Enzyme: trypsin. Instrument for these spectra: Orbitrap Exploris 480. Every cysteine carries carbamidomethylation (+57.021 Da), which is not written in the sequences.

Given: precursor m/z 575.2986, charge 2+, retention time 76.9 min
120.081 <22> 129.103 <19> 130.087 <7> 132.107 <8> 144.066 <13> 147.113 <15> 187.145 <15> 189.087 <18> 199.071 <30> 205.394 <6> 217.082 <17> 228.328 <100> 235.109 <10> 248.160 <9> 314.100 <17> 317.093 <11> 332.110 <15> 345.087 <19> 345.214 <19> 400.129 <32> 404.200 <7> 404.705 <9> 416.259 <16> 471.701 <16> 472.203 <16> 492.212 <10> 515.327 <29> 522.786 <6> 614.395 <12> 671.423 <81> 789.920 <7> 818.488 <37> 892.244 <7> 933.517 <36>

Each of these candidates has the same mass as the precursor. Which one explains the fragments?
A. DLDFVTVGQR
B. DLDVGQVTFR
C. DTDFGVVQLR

Answer: C, DTDFGVVQLR.

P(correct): 99%
Annotated peaks:
120.081,Imm-F
189.087,a2
199.071,b2-H2O
217.082,b2
314.100,b3-H2O
332.110,b3
416.259,y3
515.327,y4
614.395,y5
671.423,y6
818.488,y7
933.517,y8